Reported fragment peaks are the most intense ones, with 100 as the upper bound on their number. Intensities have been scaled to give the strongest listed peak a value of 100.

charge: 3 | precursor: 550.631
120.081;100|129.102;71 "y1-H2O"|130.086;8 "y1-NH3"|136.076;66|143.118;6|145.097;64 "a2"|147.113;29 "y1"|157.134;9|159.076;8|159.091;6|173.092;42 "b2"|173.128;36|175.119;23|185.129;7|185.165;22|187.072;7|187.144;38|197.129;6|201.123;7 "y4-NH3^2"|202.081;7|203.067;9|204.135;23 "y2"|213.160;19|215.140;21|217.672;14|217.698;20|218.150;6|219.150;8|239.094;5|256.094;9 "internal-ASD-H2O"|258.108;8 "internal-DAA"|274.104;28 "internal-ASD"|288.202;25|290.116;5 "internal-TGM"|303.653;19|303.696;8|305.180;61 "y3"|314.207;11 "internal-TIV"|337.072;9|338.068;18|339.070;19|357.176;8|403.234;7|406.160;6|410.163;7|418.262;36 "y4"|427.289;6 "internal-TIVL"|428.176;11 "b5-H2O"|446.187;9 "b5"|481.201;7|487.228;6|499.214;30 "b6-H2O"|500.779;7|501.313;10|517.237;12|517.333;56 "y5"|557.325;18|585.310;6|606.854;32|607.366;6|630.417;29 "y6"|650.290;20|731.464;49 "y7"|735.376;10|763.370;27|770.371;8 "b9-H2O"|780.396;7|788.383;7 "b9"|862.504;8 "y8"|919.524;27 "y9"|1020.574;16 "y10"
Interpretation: TASDAALTGMTIVLTGK
Assignment confidence: almost certain
Competing matches: nothing close
Backbone bonds with an ion: 12 of 16 | Protein: DNA ligase (ligA, Q8DT49)

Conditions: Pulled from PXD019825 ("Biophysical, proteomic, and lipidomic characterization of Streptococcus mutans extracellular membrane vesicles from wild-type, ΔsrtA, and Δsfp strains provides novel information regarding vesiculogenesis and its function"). Sample organism: Streptococcus mutans serotype C. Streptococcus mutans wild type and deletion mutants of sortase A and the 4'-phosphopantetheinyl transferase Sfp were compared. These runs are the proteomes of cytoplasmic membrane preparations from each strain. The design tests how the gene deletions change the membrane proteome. Recorded for this sample: material: cytoplasmic membrane; medium: Terleckyj defined medium; genotype: wild type. Digestion enzyme: trypsin. MS instrument: Q Exactive HF.